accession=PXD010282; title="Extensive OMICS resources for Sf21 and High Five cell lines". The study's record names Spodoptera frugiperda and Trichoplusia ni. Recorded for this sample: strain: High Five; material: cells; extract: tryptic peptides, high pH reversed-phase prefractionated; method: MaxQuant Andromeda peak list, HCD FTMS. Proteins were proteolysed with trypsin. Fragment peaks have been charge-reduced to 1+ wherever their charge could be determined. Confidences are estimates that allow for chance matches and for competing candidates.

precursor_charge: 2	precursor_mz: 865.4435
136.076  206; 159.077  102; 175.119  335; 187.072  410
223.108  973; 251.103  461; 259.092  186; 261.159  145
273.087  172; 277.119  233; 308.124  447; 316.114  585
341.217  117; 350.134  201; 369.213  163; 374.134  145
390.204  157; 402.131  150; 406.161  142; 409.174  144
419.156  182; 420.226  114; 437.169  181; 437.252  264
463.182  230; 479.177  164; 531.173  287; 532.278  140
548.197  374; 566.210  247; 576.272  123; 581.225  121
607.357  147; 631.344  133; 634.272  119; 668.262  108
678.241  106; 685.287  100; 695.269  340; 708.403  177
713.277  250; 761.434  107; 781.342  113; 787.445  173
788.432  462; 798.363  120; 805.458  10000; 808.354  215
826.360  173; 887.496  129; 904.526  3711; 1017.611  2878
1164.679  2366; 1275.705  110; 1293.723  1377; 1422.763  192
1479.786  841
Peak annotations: 175.12: y1 +R, 437.25: y3 +YV, 607.36: y5 +GI, 708.40: y6 +T, 805.46: y7 +P, 904.53: y8 +V, 1017.61: y9 +L, 1164.68: y10 +F, 1293.72: y11 +E, 1422.76: y12 +E, 1479.79: y13 +G, 251.10: b2 +SY, 308.12: b3 +G, 437.17: b4 +E, 566.21: b5 +E, 713.28: b6 +F, 826.36: b7 +L, 420.23: y3-NH3, 787.45: y7-H2O, 788.43: y7-NH3, 887.50: y8-NH3, 1275.71: y11-H2O, 419.16: b4-H2O, 548.20: b5-H2O, 695.27: b6-H2O, 808.35: b7-H2O, 223.11: a2, 409.17: a4, 685.29: a6, 798.36: a7, 159.08: int. TG, 187.07: int. GE, 259.09: int. EE, 261.16: int. FL, 277.12: int. EF, 316.11: int. GEE, 350.13: int. YGE, 369.21: int. PTGI, 390.20: int. EFL, 406.16: int. EEF, 463.18: int. GEEF, 479.18: int. YGEE, 532.28: int. PTGIY, 631.34: int. PTGIYV, 136.08: Y immonium
Candidate: SYGEEFLVPTGIYVR - 0.99
Elemental formula: C81H120N18O24
Error: +0.1 ppm
Observed mass: 1728.872 Da